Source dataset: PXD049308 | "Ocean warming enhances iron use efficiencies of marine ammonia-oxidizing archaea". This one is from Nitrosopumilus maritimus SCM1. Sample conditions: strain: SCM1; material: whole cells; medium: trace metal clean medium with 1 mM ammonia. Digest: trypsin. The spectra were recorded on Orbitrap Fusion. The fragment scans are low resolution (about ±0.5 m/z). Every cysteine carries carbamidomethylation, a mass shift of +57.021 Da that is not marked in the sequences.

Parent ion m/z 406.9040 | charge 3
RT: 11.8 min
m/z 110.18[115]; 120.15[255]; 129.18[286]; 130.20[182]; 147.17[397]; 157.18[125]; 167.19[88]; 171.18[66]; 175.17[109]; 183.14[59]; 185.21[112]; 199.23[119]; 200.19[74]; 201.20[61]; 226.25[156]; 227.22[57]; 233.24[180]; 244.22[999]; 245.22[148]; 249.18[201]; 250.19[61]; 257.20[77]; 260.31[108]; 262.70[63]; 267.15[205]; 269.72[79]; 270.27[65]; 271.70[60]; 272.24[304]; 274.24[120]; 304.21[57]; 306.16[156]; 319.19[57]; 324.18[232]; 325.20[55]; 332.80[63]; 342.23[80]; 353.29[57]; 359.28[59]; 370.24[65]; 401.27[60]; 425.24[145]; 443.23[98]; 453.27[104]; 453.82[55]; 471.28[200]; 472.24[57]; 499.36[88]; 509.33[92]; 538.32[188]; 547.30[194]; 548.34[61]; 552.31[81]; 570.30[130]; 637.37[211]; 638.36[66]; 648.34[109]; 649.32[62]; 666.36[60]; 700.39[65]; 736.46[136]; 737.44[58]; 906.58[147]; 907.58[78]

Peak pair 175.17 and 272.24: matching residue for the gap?
The interval measures 97.07 and matches proline (P), residue mass 97.05.

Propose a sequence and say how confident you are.
IAQGLVVHEPR (firm, 99%)

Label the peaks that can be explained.
175.17 (y1+) | 272.24 (y2+) | 401.27 (y3+) | 538.32 (y4+) | 269.72 (y4++) | 637.37 (y5+) | 319.19 (y5++) | 736.46 (y6+) | 425.24 (y7++) | 906.58 (y8+) | 453.82 (y8++) | 185.21 (b2+) | 370.24 (b4+) | 167.19 (b2-H2O+) | 353.29 (b4-NH3+) | 233.24 (b5-H2O++) | 342.23 (a4+) | 157.18 (a2+ or y1-H2O+) | 110.18 (imm H) | 638.36 (y5+ 13C) | 737.44 (y6+ 13C) | 907.58 (y8+ 13C)

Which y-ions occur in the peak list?
y1, y2, y3, y4, y5, y6, y7 and y8.

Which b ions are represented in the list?
b2 and b4.